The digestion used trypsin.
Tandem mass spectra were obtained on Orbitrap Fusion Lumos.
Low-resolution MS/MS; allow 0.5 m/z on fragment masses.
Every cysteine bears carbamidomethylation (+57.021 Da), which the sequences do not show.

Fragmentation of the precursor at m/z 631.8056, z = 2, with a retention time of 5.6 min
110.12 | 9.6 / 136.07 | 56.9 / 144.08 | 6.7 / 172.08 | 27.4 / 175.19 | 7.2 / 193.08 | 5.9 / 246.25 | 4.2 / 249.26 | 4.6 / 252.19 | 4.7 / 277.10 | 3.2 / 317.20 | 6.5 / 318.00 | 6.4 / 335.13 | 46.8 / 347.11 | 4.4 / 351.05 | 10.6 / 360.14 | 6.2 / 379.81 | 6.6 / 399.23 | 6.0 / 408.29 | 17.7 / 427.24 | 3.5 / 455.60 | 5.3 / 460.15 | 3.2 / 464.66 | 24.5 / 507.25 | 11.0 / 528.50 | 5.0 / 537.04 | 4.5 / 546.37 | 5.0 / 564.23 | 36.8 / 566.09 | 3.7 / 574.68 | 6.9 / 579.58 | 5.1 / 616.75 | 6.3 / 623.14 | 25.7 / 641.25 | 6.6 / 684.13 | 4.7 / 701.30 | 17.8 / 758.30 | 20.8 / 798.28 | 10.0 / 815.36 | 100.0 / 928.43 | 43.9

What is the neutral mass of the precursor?
From (m/z − 1.00728) × 2 we get 1261.597 Da.

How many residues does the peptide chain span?
It contains 12 residues.

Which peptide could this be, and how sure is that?
1. NGYLGGHGFNAR: 99%

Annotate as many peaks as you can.
175.19 = y1+, 246.25 = y2+, 360.14 = y3+, 507.25 = y4+, 564.23 = y5+, 701.30 = y6+, 351.05 = y6++, 758.30 = y7+, 379.81 = y7++, 815.36 = y8+, 408.29 = y8++, 928.43 = y9+, 464.66 = y9++, 574.68 = y11++, 172.08 = b2+, 335.13 = b3+, 798.28 = y8-NH3+, 317.20 = b3-H2O+, 144.08 = a2+, 110.12 = H immonium, 136.07 = Y immonium